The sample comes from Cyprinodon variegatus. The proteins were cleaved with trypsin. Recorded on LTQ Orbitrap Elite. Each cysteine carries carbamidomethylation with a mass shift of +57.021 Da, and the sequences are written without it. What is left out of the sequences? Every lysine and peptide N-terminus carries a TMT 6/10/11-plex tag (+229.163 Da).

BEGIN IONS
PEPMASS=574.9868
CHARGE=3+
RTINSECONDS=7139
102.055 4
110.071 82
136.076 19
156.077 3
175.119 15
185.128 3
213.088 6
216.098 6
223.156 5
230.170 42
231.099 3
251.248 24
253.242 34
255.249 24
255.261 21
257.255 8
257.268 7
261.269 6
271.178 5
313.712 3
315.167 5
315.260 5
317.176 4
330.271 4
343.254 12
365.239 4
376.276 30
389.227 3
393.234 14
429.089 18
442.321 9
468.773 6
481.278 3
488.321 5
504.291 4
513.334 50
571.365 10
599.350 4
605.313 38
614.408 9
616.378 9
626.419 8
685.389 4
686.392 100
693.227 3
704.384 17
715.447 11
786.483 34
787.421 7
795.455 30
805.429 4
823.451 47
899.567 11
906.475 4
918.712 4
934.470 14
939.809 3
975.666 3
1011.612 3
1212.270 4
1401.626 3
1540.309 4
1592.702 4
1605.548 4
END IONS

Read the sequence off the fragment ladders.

With m/z 574.9868 and charge 3+, the precursor has a neutral mass of 1721.939 Da.

y ions in order from the C-terminus, measured from water plus a proton (19.018):
y1 376.276: +357.258 = K(+229.16)
y2 513.334: +137.058 = H
y3 626.419: +113.085 = L/I
MH+ - last y ion: 1096.53 = a stretch that the mass alone does not identify

b ions, from the N-terminus, starting at a proton (1.007):
b1 393.234: +392.227 = Y with the terminal +229.16
b3 605.313: +212.079 = a gap, perhaps D + P
b4 704.384: +99.071 = V
b5 805.429: +101.045 = T
b6 934.470: +129.041 = E

From b 934.470, y 626.419 and the neutral mass: 163.06 = Y

These singly charged ions give only part of the sequence: Y{212.079}VTEYLHK. I and L are not distinguished.

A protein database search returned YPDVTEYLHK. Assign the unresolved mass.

The gap of 212.079 is PD, calculated 212.080.
Its calculated mass is 1721.939 Da, and the precursor gives 1721.939.

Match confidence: confident
Assigned peaks: [(102.055, "immonium E"), (110.071, "immonium H"), (136.076, "immonium Y"), (230.170, "cleaved tag"), (313.712, "y3++"), (365.239, "a1"), (376.276, "y1"), (393.234, "b1"), (513.334, "y2"), (605.313, "b3"), (626.419, "y3"), (704.384, "b4"), (787.421, "b5-H2O"), (805.429, "b5"), (906.475, "a6"), (934.470, "b6")]